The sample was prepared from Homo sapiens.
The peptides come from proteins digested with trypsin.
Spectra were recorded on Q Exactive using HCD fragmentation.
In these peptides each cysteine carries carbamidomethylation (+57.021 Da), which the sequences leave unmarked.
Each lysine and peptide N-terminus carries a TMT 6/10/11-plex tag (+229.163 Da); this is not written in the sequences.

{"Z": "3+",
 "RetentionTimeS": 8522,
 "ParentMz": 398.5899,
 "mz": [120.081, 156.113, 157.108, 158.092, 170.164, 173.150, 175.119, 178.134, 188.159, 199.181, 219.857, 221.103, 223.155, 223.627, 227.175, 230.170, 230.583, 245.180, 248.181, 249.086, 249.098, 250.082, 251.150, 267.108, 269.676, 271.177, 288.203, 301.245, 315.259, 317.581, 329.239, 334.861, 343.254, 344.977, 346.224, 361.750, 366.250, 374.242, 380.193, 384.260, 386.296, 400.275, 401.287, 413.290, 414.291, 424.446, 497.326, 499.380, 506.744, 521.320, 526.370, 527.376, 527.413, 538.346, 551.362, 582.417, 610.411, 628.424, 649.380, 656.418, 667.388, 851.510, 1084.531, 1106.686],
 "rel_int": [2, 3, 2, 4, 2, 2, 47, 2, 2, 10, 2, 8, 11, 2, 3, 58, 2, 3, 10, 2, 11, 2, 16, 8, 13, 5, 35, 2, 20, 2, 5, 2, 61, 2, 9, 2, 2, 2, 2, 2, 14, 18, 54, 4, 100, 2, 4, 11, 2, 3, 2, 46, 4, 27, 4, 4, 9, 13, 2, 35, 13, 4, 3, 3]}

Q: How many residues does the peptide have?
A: Its length is 8 residues.

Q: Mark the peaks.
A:
| m/z | ion |
|---|---|
| 157.108 | y1-H2O |
| 158.092 | y1-NH3 |
| 175.119 | y1 |
| 199.181 | internal LL-CO |
| 223.155 | internal HL-CO |
| 227.175 | internal LL |
| 230.170 | cleaved tag |
| 249.098 | internal EH-H2O |
| 251.150 | internal HL |
| 267.108 | internal EH |
| 269.676 | y4++ |
| 271.177 | y2-NH3 |
| 288.203 | y2 |
| 315.259 | a1 |
| 343.254 | b1 |
| 380.193 | internal LEH |
| 384.260 | y3-NH3 |
| 386.296 | a2 |
| 401.287 | y3 |
| 414.291 | b2 |
| 499.380 | a3 |
| 521.320 | y4-NH3 |
| 527.376 | b3 |
| 538.346 | y4 |
| 628.424 | a4 |
| 649.380 | y5-H2O |
| 656.418 | b4 |
| 667.388 | y5 |
| 851.510 | y7 |

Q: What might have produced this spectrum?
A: LALEHLLR - confident